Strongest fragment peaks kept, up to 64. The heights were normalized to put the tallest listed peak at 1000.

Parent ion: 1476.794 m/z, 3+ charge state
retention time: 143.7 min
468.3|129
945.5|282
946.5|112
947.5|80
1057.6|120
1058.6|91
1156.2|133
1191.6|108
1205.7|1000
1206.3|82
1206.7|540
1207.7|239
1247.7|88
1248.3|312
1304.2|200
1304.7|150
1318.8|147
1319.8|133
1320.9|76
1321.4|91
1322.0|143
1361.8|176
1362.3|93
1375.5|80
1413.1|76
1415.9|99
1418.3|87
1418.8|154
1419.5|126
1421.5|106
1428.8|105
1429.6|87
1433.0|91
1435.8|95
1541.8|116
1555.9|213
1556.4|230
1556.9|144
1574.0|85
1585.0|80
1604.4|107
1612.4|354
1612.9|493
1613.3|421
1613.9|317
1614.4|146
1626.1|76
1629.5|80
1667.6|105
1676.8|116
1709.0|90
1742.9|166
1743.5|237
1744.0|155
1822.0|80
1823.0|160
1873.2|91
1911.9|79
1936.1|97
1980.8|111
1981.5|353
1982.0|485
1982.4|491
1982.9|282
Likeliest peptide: [+304.2054]-YPSYGLNYYQQK[+304.2054]PVALINNQFLPYPYYAK[+304.2054]
Estimated probability: 0.90
Chemical formula: C192[13C]21H311N46[15N]3O53; From protein: Kappa-casein (CSN3, P02668); Position in protein: 56-84; Precursor neutral mass: 4427.360 Da
What each peak is:
468.3|129 <b1>
945.5|282 <y5>
946.5|112 <y5 M+1>
947.5|80 <?>
1057.6|120 <b12²⁺>
1058.6|91 <?>
1156.2|133 <?>
1191.6|108 <b15²⁺>
1205.7|1000 <y7>
1206.3|82 <?>
1206.7|540 <?>
1207.7|239 <?>
1247.7|88 <b16²⁺>
1248.3|312 <?>
1304.2|200 <b17²⁺>
1304.7|150 <?>
1318.8|147 <y8>
1319.8|133 <y8 M+1>
1320.9|76 <?>
1321.4|91 <y28³⁺>
1322.0|143 <?>
1361.8|176 <?>
1362.3|93 <?>
1375.5|80 <?>
1413.1|76 <?>
1415.9|99 <?>
1418.3|87 <b19²⁺>
1418.8|154 <?>
1419.5|126 <?>
1421.5|106 <?>
1428.8|105 <?>
1429.6|87 <?>
1433.0|91 <?>
1435.8|95 <?>
1541.8|116 <?>
1555.9|213 <b21²⁺>
1556.4|230 <?>
1556.9|144 <?>
1574.0|85 <?>
1585.0|80 <?>
1604.4|107 <?>
1612.4|354 <b22²⁺>
1612.9|493 <?>
1613.3|421 <?>
1613.9|317 <?>
1614.4|146 <?>
1626.1|76 <?>
1629.5|80 <?>
1667.6|105 <?>
1676.8|116 <?>
1709.0|90 <?>
1742.9|166 <b24²⁺>
1743.5|237 <?>
1744.0|155 <?>
1822.0|80 <y12>
1823.0|160 <?>
1873.2|91 <?>
1911.9|79 <?>
1936.1|97 <?>
1980.8|111 <?>
1981.5|353 <y28²⁺>
1982.0|485 <?>
1982.4|491 <?>
1982.9|282 <?>

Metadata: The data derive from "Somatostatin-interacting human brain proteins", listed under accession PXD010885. Origin (species): Homo sapiens. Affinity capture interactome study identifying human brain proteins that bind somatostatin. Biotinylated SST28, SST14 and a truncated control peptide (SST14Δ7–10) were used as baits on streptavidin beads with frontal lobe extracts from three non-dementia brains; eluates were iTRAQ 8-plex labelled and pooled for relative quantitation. The sample: material: brain frontal lobe extract; clinical group: non-dementia postmortem; extract: streptavidin affinity capture eluate with biotinylated somatostatin peptide baits; mixed baits: SST28, SST14, SST14Δ7–10 control. The digestion used trypsin. Acquisition: CID on Orbitrap Fusion ETD. The fragment scans are low resolution (about ±0.5 m/z).